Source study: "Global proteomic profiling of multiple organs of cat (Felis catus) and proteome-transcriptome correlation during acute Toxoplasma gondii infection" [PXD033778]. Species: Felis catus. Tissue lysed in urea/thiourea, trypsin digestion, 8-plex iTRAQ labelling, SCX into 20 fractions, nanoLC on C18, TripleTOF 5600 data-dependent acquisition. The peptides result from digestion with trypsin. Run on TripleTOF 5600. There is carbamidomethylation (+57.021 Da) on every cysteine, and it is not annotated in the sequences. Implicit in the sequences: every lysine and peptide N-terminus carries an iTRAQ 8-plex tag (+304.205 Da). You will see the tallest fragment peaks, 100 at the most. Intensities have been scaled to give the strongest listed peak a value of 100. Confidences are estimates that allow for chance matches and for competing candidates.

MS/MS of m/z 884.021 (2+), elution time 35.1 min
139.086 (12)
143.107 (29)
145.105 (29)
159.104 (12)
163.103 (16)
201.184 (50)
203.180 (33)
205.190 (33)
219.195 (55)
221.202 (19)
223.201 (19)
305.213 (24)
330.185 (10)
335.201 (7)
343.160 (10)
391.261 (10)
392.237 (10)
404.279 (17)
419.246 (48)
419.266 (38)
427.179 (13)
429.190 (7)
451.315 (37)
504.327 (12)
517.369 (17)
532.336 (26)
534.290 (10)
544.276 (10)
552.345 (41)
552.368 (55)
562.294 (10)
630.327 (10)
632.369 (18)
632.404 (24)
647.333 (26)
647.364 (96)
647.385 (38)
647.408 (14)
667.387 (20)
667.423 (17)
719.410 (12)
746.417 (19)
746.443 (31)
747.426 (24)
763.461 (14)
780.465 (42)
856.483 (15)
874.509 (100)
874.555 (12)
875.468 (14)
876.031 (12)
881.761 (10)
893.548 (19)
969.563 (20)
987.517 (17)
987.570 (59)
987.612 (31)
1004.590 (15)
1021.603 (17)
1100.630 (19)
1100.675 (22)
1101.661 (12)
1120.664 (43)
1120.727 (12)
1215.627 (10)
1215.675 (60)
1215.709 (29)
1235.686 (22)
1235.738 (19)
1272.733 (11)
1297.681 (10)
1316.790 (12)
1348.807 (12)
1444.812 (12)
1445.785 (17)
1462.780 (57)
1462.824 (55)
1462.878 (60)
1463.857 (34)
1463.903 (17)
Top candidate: NLDVQLLDTK
Certainty: 99%
Close rivals: nothing close
Modifications: only the fixed ones; Formula: C64[13C]14H135N19[15N]2O24; Share of listed intensity explained: 43%; Cleavages seen: 9 of 9; Protein: Nucleoprotein TPR (TPR, A0ABI7WAT2); Neutral mass: 1766.027 Da; Order not shown by the fragments: none
Fragment matches: 451.315 (y1+); 552.368 (y2+); 667.387 (y3+); 780.465 (y4+); 893.548 (y5+); 1021.603 (y6+); 1120.664 (y7+); 1235.738 (y8+); 1348.807 (y9+); 419.246 (b1+); 532.336 (b2+); 647.364 (b3+); 746.443 (b4+); 874.509 (b5+); 987.570 (b6+); 1100.675 (b7+); 1215.675 (b8+); 763.461 (y4-NH3+); 1004.590 (y6-NH3+); 552.345 (y7-NH3++); 630.327 (b3-NH3+); 856.483 (b5-H2O+); 969.563 (b6-H2O+); 391.261 (a1+); 343.160 (int. DVQ); 305.213 (whole tag)